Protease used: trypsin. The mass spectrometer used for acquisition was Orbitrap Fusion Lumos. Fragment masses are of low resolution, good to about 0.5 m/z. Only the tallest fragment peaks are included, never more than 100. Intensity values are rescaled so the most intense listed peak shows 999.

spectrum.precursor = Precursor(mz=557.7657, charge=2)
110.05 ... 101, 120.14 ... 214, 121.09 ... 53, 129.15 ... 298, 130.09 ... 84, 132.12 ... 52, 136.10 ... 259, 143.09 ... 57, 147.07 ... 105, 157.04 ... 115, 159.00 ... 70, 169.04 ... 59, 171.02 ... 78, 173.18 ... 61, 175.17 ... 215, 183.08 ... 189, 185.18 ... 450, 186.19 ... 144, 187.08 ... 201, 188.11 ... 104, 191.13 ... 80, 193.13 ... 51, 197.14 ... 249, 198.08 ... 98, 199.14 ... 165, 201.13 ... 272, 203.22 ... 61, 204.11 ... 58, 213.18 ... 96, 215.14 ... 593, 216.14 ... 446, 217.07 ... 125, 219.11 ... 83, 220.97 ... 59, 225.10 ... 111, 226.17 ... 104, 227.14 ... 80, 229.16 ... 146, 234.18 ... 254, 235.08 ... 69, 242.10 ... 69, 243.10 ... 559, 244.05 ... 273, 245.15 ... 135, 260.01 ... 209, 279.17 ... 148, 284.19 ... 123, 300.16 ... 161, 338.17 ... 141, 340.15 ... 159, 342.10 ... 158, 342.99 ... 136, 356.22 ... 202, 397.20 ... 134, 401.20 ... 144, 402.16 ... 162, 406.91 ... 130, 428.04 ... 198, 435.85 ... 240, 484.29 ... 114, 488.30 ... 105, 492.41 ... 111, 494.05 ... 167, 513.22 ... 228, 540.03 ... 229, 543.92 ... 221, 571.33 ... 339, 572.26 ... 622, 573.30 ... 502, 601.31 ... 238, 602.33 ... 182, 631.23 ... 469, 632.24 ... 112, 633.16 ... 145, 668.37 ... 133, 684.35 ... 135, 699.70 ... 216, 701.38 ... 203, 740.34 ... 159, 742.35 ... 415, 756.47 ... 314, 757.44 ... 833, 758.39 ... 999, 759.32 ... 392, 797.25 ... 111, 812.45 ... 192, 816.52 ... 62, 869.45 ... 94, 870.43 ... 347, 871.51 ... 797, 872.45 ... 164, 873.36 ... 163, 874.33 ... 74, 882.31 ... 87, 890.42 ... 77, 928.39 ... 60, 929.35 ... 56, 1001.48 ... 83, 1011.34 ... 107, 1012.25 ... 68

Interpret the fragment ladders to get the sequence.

The precursor at m/z 557.7657, charge 2+, has a neutral mass of 1113.517 Da.

y ions in order from the C-terminus, measured from water plus a proton (19.018):
y1 147.07: +128.05 = K/Q
y2 234.18: +87.11 = S
y3 397.20: +163.02 = Y
y5 631.23: +234.03 = a gap consistent with A + Y, or F + S, or H + P, or M(+15.99) + S
y6 759.32: +128.09 = K/Q
y7 890.42: +131.10 = M
Last y ion to whole peptide (MH+): 224.10 = a gap consistent with H + S

From a start of one proton (1.007), the b ions read from the N-terminal end:
b2 225.10: +224.09 = a gap consistent with H + S
b3 356.22: +131.12 = M
b4 484.29: +128.07 = K/Q
b5 571.33: +87.04 = S

Across the two ladders, b 571.33 to the complement of y 397.20: 147.00 = F

These steps get as far as {224.09}M(K/Q)SFYS(K/Q), leaving the gaps open.

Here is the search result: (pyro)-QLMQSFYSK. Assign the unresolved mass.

(pyro)-QL accounts for the 224.09 gap (calc. 224.116).
Peptide mass: 1113.516 Da (calculated).

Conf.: 99%
Fragment assignments:
mz,ion
120.14,imm F
129.15,y1-H2O
136.10,imm Y
147.07,y1
197.14,a2
225.10,b2
234.18,y2
338.17,b3-H2O
356.22,b3
397.20,y3
484.29,b4
571.33,b5
631.23,y5
632.24,y5 13C
701.38,b6-NH3
759.32,y6
890.42,y7